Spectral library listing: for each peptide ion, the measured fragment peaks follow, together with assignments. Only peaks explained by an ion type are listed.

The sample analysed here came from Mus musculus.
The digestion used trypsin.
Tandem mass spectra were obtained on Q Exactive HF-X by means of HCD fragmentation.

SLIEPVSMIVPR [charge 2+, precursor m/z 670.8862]
169.134	7	int(PV-CO)
173.129	24	a2
175.119	4	y1
197.128	7	int(PV)
201.124	43	b2
215.139	6	int(IE-CO)
243.134	18	int(IE)
272.172	13	y2
314.207	23	b3
371.240	8	y3
443.248	7	b4
449.763	25	y8^2
484.326	7	y4
615.370	6	y5
702.397	19	y6
801.470	5	y7
898.519	100	y8
1027.561	28	y9
1140.646	10	y10
ID confidence: confident, 99%

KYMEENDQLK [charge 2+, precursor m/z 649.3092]
101.108	8	a1
129.102	100	y1-H2O
130.086	11	y1-NH3
147.113	22	y1
260.197	8	y2
275.138	7	b2-NH3
292.165	9	b2
388.257	8	y3
617.327	10	y5
640.792	15	prec-NH3^2
746.371	12	y6
875.412	18	y7
910.359	11	b7
1006.450	50	y8
1038.425	9	b8
1151.511	8	b9
1169.515	41	y9
ID confidence: confident, 99%

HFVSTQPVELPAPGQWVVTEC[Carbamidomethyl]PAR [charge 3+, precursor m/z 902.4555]
110.071	9	H immonium
120.081	14	F immonium
175.118	10	y1
283.141	21	int(PGQ)
285.134	11	b2
326.172	27	int(PVE)
469.221	10	int(PGQW)
503.239	19	y4
513.260	15	b9^2
632.284	14	y5
682.334	14	b6-H2O
700.342	100	b6
733.333	29	y6
784.388	22	y14^2
832.399	45	y7
896.468	10	b8
931.469	28	y8
1025.504	36	b9
1117.547	19	y9
1138.587	32	b10
1306.674	24	b12
1399.684	29	y12
1567.757	23	y14
ID confidence: confident, 99%